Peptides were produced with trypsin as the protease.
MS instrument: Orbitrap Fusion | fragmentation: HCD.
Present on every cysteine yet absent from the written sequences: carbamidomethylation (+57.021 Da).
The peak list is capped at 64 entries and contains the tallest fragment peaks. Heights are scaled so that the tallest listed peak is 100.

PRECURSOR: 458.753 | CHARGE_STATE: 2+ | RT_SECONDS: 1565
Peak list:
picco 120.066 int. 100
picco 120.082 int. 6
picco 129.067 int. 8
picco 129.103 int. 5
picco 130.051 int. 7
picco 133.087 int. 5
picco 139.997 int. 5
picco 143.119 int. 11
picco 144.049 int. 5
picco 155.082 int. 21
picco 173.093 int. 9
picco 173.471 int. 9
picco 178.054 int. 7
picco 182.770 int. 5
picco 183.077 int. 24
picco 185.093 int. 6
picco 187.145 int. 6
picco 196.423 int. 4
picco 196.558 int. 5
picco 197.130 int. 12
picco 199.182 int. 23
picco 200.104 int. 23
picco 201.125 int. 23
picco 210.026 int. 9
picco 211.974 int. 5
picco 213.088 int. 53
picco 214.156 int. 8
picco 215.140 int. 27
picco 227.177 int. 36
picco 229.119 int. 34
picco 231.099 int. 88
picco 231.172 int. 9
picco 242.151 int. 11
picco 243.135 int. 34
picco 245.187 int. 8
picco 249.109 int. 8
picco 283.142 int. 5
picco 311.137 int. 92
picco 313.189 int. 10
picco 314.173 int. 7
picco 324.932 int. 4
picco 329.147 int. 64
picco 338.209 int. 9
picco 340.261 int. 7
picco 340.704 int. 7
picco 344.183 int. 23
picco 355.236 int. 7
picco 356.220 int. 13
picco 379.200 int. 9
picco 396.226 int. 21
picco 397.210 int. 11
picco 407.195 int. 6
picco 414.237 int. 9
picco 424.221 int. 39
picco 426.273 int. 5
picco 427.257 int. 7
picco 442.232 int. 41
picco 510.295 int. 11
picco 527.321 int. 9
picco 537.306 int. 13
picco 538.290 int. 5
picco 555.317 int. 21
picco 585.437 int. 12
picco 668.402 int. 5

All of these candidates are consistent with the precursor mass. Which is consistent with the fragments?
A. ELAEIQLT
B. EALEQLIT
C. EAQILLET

Candidate C, EAQILLET. Tally of matched b and y ions: 3 for A, 2 for B and 6 for C.

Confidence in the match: confident, 99%
Ions assigned: 120.066 is y1, 173.093 is a2, 183.077 is b2-H2O, 199.182 is IL-CO internal, 200.104 is AQ internal, 214.156 is QI-CO internal, 215.140 is LE-CO internal, 227.177 is IL internal, 231.099 is y2-H2O, 242.151 is QI internal, 243.135 is LE internal, 249.109 is y2, 311.137 is b3-H2O, 313.189 is AQI internal, 329.147 is b3, 338.209 is LLE-H2O internal, 340.261 is ILL internal, 344.183 is y3-H2O, 355.236 is QIL internal, 356.220 is LLE internal, 414.237 is a4, 424.221 is b4-H2O, 426.273 is AQIL internal, 442.232 is b4, 527.321 is a5, 537.306 is b5-H2O, 538.290 is b5-NH3, 555.317 is b5, 668.402 is b6